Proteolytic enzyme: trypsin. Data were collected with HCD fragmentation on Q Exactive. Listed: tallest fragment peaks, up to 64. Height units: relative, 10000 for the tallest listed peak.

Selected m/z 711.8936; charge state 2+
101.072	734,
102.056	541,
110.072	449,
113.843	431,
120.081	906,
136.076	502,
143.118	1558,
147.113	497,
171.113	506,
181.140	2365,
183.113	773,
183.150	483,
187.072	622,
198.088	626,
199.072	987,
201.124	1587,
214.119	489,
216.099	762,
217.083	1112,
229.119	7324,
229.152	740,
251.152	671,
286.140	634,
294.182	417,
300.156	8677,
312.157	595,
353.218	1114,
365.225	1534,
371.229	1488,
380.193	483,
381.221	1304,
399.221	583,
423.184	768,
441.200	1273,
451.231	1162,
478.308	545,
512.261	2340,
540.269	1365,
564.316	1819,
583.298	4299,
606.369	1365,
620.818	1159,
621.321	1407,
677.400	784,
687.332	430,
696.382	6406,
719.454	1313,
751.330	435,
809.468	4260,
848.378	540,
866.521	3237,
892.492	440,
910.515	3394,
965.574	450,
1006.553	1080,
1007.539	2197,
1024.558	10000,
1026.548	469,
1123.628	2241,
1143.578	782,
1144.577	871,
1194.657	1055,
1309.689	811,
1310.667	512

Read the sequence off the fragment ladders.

The precursor at m/z 711.8936, charge 2+, has a neutral mass of 1421.773 Da.

y series, read from the C-terminus, beginning at water plus a proton (19.018):
y1 181.140: +162.122 = R(+6.02)
y3 381.221: +200.081 = a gap consistent with A + E, or C + P
y4 512.261: +131.040 = M
y5 583.298: +71.037 = A
y6 696.382: +113.084 = L/I
y7 809.468: +113.086 = L/I
y8 910.515: +101.047 = T
y9 1024.558: +114.043 = N
y10 1123.628: +99.070 = V
y11 1194.657: +71.029 = A
y12 1309.689: +115.032 = D
From the final y ion to the full peptide (MH+): 113.09 = L/I

b series read N-terminus first; origin at a proton (1.007):
b2 229.119: +228.112 = a gap consistent with D + L/I, or E + V, or M + P
b3 300.156: +71.037 = A
b4 399.221: +99.065 = V

Partial sequence: LDAVNTLLAM<gap 200.081>R(+6). Each L may be isoleucine.

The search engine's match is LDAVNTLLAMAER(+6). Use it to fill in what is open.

200.081 = AE (calculated 200.080)
Peptide mass: 1421.764 Da (calculated).

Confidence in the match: 99%
Identified fragments: [(102.056, "E immonium"), (143.118, "internal AV-CO"), (171.113, "internal AV"), (181.140, "y1"), (187.072, "internal DA"), (198.088, "internal NT-H2O"), (201.124, "a2"), (214.119, "internal VN"), (216.099, "internal NT"), (229.119, "b2"), (286.140, "internal DAV"), (300.156, "b3"), (371.229, "a4"), (381.221, "y3"), (399.221, "b4"), (512.261, "y4"), (583.298, "y5"), (696.382, "y6"), (809.468, "y7"), (910.515, "y8"), (1006.553, "y9-H2O"), (1007.539, "y9-NH3"), (1024.558, "y9"), (1123.628, "y10"), (1194.657, "y11"), (1309.689, "y12")]